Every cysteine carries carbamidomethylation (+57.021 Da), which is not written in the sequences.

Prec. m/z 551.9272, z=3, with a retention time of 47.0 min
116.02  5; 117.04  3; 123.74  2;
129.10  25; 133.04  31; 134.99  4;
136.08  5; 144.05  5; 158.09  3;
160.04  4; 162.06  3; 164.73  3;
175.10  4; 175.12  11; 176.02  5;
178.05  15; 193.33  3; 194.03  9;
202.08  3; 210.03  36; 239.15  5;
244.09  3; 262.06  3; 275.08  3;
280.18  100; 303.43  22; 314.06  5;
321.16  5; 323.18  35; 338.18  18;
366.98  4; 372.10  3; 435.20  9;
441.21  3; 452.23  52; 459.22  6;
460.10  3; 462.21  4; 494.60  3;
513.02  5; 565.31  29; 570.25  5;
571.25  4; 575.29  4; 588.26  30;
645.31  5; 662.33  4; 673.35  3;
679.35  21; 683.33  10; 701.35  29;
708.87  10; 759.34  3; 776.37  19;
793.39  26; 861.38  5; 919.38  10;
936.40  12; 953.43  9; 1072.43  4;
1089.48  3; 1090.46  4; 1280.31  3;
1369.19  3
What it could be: {"KSNEELCNNLNYR": "99%"}
Chemical formula: C67H108N22O25S; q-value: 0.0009; Measured neutral mass: 1652.760 Da; Residues whose order the peaks leave open: K1-E4
Fragment assignments: 175.12 = y1; 338.18 = y2; 452.23 = y3; 565.31 = y4; 679.35 = y5; 793.39 = y6; 953.43 = y7; 459.22 = b4; 588.26 = b5; 701.35 = b6; 861.38 = b7; 1089.48 = b9; 158.09 = y1-NH3; 321.16 = y2-NH3; 435.20 = y3-NH3; 662.33 = y5-NH3; 776.37 = y6-NH3; 936.40 = y7-NH3; 441.21 = b4-H2O; 570.25 = b5-H2O; 571.25 = b5-NH3; 683.33 = b6-H2O; 1072.43 = b9-NH3; 673.35 = a6; 244.09 = internal NE; 275.08 = internal CN; 133.04 = Imm-C(cam); 136.08 = Imm-Y

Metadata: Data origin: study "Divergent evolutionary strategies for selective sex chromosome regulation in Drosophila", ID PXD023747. Sample species: Drosophila virilis. FLAG pull-down; on-bead trypsin digestion, reduction, alkylation, desalting; Ultimate 3000 nanoLC, 15 cm ReproSil C18-AQ column, 50-min acetonitrile gradient; Q Exactive HF, data-dependent top-10 acquisition, label-free. Recorded for this sample: treatment: FLAG-only control pull-down; extract: anti-FLAG affinity purification, on-bead tryptic digest. Enzymatic digestion was performed using trypsin. The fragmentation method was HCD, and the measurements were made on Q Exactive HF.